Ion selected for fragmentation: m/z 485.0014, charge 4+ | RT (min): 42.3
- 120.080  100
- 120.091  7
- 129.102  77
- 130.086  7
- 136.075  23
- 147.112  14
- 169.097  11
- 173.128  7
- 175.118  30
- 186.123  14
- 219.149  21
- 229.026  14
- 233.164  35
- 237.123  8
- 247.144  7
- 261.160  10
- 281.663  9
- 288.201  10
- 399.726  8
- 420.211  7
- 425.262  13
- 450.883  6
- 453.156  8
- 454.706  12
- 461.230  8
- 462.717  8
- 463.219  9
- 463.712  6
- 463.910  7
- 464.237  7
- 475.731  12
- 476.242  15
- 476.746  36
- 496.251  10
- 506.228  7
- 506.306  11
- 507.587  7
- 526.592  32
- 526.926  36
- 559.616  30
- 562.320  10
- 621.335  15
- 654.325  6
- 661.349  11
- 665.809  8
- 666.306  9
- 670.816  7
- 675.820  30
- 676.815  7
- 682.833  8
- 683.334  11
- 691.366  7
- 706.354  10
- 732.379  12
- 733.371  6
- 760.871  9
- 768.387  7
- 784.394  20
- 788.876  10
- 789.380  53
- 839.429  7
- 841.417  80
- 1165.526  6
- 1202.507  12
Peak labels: immonium F 120.080, y1 175.118, a2 233.164, b2 261.160, y4(2+) 281.663, y2 288.201, y3 425.262, y10(3+) 450.883, y7(2+) 461.230, y12(3+) 507.587, y13(3+) 526.592, y13(3+) 13C 526.926, y14(3+) 559.616, y4 562.320, y10(2+) 675.820, y5 691.366, y12(2+) 760.871, y13(2+) 789.380, y9 1165.526
Ranked matches:
1. IFVGGIK[Carbamidomethyl]EDTEEHHLR, 0.40
2. LFVGGIK[Carbamidomethyl]EDTEEHHLR, 0.40
3. IFVGGIKE[Carbamidomethyl]DTEEHHLR, 0.05

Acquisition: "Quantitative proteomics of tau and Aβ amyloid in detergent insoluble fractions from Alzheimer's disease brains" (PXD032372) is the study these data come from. In terms of species, the sample is from Homo sapiens. The peptides come from proteins digested with trypsin. Instrument: Orbitrap Eclipse; fragmentation: HCD.